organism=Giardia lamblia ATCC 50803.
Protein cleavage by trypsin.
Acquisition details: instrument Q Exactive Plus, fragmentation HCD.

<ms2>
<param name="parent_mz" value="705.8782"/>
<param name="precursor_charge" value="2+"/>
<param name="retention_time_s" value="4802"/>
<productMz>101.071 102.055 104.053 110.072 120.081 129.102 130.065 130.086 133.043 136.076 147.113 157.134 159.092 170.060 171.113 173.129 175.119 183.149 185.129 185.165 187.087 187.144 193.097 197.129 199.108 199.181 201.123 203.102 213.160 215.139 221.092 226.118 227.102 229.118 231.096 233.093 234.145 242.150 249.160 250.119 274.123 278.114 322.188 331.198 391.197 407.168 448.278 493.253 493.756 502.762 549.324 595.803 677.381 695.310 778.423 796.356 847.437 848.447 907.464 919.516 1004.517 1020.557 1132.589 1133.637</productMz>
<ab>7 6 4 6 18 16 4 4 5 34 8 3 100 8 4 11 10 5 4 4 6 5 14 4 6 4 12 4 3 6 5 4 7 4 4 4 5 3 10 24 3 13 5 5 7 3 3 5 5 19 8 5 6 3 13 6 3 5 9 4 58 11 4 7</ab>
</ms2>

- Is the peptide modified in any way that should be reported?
  Nope.

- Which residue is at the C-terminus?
  That is lysine (K).

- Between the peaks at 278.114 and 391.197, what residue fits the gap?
  It works out to 113.083, which fits leucine or isoleucine (L/I) (residue mass 113.084).

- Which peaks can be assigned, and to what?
  101.071,imm(Q)
102.055,imm(E)
129.102,y1-H2O
130.086,y1-NH3
136.076,imm(Y)
147.113,y1
234.145,y2
250.119,a2
278.114,b2
391.197,b3
448.278,y4
549.324,y5
677.381,y6
919.516,y8
1020.557,y9
1133.637,y10

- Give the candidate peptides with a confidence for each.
  NYITELQTTISK 0.99

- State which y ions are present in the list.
  y1, y2, y4, y5, y6, y8, y9 and y10.

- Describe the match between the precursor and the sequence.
  Calculation gives m/z 705.8774, hence an error of +1.2 ppm.